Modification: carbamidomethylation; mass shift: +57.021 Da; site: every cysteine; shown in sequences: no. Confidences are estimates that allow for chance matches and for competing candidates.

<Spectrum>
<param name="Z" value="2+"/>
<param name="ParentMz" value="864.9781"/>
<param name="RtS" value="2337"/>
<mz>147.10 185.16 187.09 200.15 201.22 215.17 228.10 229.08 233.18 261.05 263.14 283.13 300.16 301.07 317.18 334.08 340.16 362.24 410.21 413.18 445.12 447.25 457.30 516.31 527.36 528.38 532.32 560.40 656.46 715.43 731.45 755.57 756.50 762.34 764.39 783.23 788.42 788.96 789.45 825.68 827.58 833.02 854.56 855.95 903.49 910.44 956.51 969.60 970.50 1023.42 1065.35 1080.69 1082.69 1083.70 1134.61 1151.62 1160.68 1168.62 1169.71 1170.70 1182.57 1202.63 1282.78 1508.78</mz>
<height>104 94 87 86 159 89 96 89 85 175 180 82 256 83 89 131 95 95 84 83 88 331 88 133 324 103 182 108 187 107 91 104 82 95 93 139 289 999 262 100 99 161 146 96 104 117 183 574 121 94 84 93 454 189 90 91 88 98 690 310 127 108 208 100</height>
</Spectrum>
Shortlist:
1) IADM(+15.99)LSIDVVEPIAVK [99%]
Modifications: oxidation on M4
Formula: C77H133N17O25S
Calculated mass: 1727.9379 Da
Precursor mass error: +2.2 ppm
Backbone bonds with an ion: 12 of 15
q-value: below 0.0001
Protein's organism: Nitrosopumilus maritimus
Neutral mass: 1727.942 Da
Stretches of unproven order: I1-A2, P12-I13, A14-V15
Assigned peaks:
147.10,y1
185.16,b2
300.16,b3
317.18,y3
447.25,b4
527.36,y5
528.38,y5 isotope
532.32,a5
560.40,b5
656.46,y6
715.43,y13²⁺
755.57,y7
854.56,y8
855.95,parent-H2O²⁺
956.51,b9-H2O
969.60,y9
970.50,y9 isotope
1082.69,y10
1083.70,y10 isotope
1169.71,y11
1170.70,y11 isotope
1202.63,b11
1282.78,y12

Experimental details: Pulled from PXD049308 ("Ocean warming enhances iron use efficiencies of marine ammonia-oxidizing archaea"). Organism of origin: Nitrosopumilus maritimus SCM1. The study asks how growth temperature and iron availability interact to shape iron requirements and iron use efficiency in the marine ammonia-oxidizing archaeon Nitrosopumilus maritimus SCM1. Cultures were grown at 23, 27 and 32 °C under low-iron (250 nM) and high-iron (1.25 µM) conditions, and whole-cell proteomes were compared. Experimental condition: strain: SCM1; material: whole cells; medium: trace metal clean medium with 1 mM ammonia. enzyme=trypsin. Instrument used: Orbitrap Fusion. MS2 resolution: low (0.5 m/z tolerance).